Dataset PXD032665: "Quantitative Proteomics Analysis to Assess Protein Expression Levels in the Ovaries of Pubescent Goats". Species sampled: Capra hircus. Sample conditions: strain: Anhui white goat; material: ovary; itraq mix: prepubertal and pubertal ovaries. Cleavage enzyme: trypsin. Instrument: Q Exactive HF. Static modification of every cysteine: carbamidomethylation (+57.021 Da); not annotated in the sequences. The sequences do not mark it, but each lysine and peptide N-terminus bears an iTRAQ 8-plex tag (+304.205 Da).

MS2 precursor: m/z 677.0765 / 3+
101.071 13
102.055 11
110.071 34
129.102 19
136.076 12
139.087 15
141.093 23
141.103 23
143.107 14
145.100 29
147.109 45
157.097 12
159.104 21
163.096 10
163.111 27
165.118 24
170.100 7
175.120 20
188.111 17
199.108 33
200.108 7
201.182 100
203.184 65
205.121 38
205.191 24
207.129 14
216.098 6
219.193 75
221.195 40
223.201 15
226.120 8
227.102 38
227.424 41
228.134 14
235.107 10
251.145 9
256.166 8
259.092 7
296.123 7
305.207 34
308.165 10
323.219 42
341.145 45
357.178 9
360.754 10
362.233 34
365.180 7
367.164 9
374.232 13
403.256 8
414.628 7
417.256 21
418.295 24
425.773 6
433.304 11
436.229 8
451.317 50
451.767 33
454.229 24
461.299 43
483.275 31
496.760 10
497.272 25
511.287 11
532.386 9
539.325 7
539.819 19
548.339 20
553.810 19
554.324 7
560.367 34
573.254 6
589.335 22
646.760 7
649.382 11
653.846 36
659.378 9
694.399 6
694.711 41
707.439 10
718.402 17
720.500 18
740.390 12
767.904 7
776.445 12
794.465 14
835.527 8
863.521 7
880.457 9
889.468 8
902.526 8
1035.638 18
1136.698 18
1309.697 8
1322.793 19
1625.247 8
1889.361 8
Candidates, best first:
#1 GVVFSVTTVDLKR: 90%
Mods: only the fixed ones
Formula: C78[13C]14H157N23[15N]2O25
Calculated monoisotopic mass: 2028.2193 Da
Cleavages seen: 10 of 12
Measured neutral mass: 2028.208 Da
Order taken from the database: T8-V9, L11-K12
Annotated peaks: b2 461.299, b3 560.367, b1 362.233, y1 175.120, y9 1322.793, y3 720.500, y7 1136.698, y6 1035.638, b5 794.465, y11-NH3++ 776.445, a2 433.304, b4 707.439, y3++ 360.754, a3 532.386, y4 835.527